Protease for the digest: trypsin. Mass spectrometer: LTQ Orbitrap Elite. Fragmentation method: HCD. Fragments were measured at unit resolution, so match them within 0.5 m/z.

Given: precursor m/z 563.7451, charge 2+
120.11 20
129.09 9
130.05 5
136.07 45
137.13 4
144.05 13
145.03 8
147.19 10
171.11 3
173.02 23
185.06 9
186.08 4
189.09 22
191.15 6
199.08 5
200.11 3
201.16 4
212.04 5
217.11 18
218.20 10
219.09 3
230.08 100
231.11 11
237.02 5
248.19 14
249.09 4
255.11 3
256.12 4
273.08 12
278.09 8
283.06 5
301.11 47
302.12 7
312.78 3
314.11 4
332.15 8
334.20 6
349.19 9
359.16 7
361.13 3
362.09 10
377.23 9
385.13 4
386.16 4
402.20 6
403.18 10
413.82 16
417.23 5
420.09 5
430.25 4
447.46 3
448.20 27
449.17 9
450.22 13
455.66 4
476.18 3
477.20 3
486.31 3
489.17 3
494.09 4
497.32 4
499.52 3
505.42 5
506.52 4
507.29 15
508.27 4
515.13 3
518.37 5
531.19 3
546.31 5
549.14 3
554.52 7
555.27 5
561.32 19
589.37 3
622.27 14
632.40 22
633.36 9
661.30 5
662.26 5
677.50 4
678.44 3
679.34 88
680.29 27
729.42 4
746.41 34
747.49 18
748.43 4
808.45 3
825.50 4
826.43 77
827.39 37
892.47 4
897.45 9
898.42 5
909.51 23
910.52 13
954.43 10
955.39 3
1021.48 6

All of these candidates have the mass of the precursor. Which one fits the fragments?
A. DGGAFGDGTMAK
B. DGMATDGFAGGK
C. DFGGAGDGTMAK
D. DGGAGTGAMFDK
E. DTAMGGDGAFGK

Answer: A (DGGAFGDGTMAK). Matched b and y ions per candidate: 19 for A, 6 for B, 13 for C, 12 for D and 7 for E.

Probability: 99%
Peak identities:
imm F 120.11
y1-H2O 129.09
y1 147.19
b2 173.02
y2-NH3 201.16
b3-H2O 212.04
y2 218.20
b3 230.08
a4 273.08
b4-H2O 283.06
b4 301.11
y3-NH3 332.15
y3 349.19
y8++ 413.82
b5-H2O 430.25
b5 448.20
b5 isotope 449.17
y4 450.22
y5 507.29
y5 isotope 508.27
y6 622.27
y7-H2O 661.30
y7 679.34
y7 isotope 680.29
y8-H2O 808.45
y8 826.43
y8 isotope 827.39
y9 897.45
y9 isotope 898.42
y10 954.43
y10 isotope 955.39